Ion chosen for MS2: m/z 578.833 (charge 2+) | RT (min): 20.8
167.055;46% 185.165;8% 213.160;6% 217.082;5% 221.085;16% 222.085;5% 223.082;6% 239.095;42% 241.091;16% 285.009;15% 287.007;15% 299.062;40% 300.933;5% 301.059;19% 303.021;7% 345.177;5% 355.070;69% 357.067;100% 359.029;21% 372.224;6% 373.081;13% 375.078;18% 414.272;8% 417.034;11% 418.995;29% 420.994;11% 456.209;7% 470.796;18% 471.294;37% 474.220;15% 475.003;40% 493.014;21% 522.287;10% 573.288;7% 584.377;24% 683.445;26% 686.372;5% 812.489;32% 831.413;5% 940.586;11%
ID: TDKEVLGPGIK (99%)
Modifications: none
Matched intensity: 25%
Measured neutral mass: 1155.651 Da
Stretches of unproven order: T1-D2, P8-K11
What each peak is: 471.294 y5, 812.489 y8, 683.445 y7, 584.377 y6, 470.796 y9^2, 474.220 b4, 940.586 y9, 414.272 y4, 573.288 b5, 456.209 b4-H2O, 345.177 b3, 686.372 b6, 217.082 b2

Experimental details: Digestion enzyme: trypsin. Instrument used: Q Exactive HF. Fragmentation used: HCD.